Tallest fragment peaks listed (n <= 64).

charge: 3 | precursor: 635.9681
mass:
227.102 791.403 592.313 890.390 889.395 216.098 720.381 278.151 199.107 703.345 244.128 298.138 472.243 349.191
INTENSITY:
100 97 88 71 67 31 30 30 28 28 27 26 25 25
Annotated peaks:
mz,ion
278.151,y2 +MK
349.191,y3 +A
592.313,y6 +TAA
720.381,y7 +Q
791.403,y8 +A
244.128,b2 +DK
472.243,b4 +VE
889.395,b8
703.345,y7-NH3
227.102,b2-NH3
216.098,int(SQ)
298.138,int(PEA)
Candidates, best first:
1. DKVESQSDPEAQTAAAMK, very likely
Bond coverage: 8 of 17
Neutral mass: 1904.882 Da
Order not fixed by the main ion series: D1-K2, V3-E4, S5-D8, P9-E10, T13-A15, M17-K18

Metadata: Sample from Microbacterium sp. Recorded for this sample: strain: Viu2A. The protease here was trypsin. The peptides were measured on Q Exactive HF.